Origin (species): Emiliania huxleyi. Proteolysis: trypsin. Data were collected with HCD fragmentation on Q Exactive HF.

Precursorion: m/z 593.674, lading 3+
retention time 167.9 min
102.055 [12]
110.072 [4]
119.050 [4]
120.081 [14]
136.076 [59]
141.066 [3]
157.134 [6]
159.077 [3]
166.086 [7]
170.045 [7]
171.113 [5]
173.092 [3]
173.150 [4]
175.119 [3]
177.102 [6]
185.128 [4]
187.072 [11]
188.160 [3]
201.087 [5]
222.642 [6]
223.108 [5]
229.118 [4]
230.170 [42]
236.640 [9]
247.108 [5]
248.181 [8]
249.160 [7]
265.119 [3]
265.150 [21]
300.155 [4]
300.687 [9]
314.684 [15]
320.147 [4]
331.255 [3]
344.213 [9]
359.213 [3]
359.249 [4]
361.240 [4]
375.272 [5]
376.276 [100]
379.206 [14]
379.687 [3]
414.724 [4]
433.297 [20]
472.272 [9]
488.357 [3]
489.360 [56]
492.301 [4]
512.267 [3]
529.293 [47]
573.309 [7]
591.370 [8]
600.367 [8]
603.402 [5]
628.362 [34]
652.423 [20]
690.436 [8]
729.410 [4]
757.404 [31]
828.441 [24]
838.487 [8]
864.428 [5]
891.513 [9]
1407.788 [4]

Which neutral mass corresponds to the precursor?
1778.000 Da, found by subtracting 1.00728 from the m/z and multiplying the difference by 3.

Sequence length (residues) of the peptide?
Residues: 12.

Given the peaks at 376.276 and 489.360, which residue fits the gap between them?
gap=113.084; residue=leucine or isoleucine (L/I); residue mass=113.084

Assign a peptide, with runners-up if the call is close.
(tmt)-NQGVEALGEYLK(tmt) (confidence 0.99)

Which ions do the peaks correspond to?
102.055 [imm E], 136.076 [imm Y], 157.134 [int AL-28], 159.077 [int GE-28], 171.113 [int LG], 173.092 [int EA-28], 185.128 [int AL], 187.072 [int GE], 201.087 [int EA], 229.118 [int VE], 230.170 [whole tag], 300.155 [int VEA], 344.213 [b1], 359.249 [y1-17], 376.276 [y1], 472.272 [b2], 489.360 [y2], 512.267 [b3-17], 529.293 [b3], 600.367 [a4], 628.362 [b4], 652.423 [y3], 729.410 [a5], 757.404 [b5], 828.441 [b6], 838.487 [y5]

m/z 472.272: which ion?
The ion at m/z 472.272 is b2, corresponding to the first 2 residues (NQ), charge 1+.

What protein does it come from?
Uncharacterized protein (EHUX00137_LOCUS42486, R1C5H6), residues 113 to 124.